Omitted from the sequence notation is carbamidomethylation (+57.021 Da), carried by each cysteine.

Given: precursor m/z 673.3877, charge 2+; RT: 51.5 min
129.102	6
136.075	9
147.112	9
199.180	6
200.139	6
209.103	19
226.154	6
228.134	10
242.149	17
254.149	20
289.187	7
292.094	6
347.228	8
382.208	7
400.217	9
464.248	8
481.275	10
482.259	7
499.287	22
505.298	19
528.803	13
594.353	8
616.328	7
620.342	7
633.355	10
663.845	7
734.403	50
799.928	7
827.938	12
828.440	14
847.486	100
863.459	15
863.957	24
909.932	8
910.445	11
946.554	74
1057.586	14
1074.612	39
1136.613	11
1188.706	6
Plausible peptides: {"GTIQVITQGTSLK": "99%"}
Modifications: none; Molecular formula: C58H104N16O20; Calculated monoisotopic mass: 1344.7613 Da; Observed mass: 1344.761 Da
Ion assignments: 129.102 (y1-18), 147.112 (y1), 200.139 (int. QV-28), 228.134 (int. QV), 242.149 (int. IQ), 254.149 (b3-18), 347.228 (y3), 382.208 (b4-18), 400.217 (b4), 481.275 (b5-18), 482.259 (b5-17), 499.287 (b5), 505.298 (y5), 528.803 (y10-18^2), 594.353 (y11^2), 616.328 (y6-17), 633.355 (y6), 734.403 (y7), 847.486 (y8), 946.554 (y9), 1057.586 (y10-17), 1074.612 (y10)

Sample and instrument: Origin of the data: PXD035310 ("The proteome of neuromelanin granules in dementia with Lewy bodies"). The sample was sourced from Homo sapiens. The protease here was trypsin. The fragmentation method was HCD, and the measurements were made on Orbitrap Fusion Lumos.